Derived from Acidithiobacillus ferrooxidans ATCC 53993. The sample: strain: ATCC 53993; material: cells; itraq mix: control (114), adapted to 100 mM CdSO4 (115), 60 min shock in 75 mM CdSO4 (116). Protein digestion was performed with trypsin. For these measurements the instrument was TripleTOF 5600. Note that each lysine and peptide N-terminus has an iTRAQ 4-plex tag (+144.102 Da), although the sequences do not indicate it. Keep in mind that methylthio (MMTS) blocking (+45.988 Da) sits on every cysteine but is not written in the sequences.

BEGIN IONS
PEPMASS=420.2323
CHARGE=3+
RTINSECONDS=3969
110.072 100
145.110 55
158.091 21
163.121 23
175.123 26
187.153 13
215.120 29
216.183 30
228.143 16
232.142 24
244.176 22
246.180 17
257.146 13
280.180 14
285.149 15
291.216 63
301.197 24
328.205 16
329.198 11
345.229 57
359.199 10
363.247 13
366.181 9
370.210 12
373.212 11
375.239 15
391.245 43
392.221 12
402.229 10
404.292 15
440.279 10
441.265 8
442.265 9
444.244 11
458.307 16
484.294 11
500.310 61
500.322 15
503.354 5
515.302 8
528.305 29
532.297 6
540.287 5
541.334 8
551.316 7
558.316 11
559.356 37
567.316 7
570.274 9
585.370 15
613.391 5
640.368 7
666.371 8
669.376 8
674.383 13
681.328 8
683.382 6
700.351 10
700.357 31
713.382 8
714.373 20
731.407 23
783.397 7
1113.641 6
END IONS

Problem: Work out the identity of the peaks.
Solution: 232.142 -> y2+; 345.229 -> y3+; 458.307 -> y4+; 559.356 -> y5+; 280.180 -> y5++; 674.383 -> y6+; 731.407 -> y7+; 244.176 -> b1+; 391.245 -> b2+; 528.305 -> b3+; 700.351 -> b5+; 158.091 -> y1-NH3+; 713.382 -> y7-H2O+; 714.373 -> y7-NH3+; 567.316 -> b4-H2O+; 783.397 -> b6-H2O+; 216.183 -> a1+; 363.247 -> a2+; 500.310 -> a3+; 110.072 -> imm(H); 145.110 -> intact tag

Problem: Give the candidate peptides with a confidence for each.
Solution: VFHGDTILGR
Estimated probability: 0.99
Other contenders: n/a

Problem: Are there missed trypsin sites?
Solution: Missed sites: 0.